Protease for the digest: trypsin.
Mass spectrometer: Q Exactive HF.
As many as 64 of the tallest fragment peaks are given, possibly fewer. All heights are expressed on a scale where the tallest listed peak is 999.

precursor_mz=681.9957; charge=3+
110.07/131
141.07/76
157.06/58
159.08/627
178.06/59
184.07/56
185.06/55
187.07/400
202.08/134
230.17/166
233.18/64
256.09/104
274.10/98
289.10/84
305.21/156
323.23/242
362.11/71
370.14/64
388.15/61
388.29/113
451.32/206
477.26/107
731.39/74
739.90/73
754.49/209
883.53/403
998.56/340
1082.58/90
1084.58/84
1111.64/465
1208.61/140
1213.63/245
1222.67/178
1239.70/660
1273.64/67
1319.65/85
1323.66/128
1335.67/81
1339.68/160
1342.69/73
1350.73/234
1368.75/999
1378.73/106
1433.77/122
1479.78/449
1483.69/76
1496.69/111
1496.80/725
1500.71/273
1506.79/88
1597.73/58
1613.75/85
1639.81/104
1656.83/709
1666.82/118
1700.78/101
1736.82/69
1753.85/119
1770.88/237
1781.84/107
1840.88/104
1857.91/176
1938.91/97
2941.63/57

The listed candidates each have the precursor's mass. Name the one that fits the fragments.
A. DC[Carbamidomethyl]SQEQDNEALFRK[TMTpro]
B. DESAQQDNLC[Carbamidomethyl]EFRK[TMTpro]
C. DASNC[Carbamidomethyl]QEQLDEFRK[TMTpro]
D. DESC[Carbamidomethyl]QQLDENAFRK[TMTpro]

Pick C, DASNC[Carbamidomethyl]QEQLDEFRK[TMTpro]. Ion matches (b and y): 2 for A, 3 for B, 14 for C and 2 for D.

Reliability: 0.99
Peak annotations:
ion	m/z
a2	159.08
internal SN-H2O	184.07
b2	187.07
internal SN	202.08
b3-H2O	256.09
b3	274.10
internal C[Carbamidomethyl]Q	289.10
intact tag	305.21
internal SNC[Carbamidomethyl]	362.11
b4-H2O	370.14
b4	388.15
y1	451.32
y9-H2O²⁺	739.90
y3	754.49
y4	883.53
y5	998.56
y6	1111.64
y7-NH3	1222.67
y7	1239.70
y8-H2O	1350.73
y8	1368.75
y9-NH3	1479.78
y9	1496.80
y10-NH3	1639.81
y10	1656.83
y11-NH3	1753.85
y11	1770.88
y12-NH3	1840.88
y12	1857.91